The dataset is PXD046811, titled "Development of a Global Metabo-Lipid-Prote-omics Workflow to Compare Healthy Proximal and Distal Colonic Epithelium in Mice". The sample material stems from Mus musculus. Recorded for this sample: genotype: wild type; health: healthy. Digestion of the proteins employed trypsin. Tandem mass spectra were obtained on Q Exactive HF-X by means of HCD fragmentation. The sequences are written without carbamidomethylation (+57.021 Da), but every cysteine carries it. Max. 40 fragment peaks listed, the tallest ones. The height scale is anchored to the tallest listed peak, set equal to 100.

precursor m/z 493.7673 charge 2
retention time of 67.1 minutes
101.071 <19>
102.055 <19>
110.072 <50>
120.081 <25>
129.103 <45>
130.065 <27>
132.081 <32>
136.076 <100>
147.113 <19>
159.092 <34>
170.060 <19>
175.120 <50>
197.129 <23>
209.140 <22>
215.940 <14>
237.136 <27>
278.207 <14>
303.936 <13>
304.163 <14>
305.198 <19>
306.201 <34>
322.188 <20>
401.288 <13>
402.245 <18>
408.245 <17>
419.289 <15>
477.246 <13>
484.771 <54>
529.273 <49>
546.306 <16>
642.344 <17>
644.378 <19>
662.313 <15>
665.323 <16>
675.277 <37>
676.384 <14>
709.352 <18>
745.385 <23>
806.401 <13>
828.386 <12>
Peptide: QLDDLLNR
Probability correct: 40%
Lower-ranked matches: GGELDINLR [40%]; QLDGVLGER [10%]
Different peptides fit this precursor.
Precursor neutral mass: 985.520 Da
Fragment matches under the best match: 484.771 precursor-H2O 2+, 175.120 y1, 745.385 y6, 101.071 a1, 402.245 y3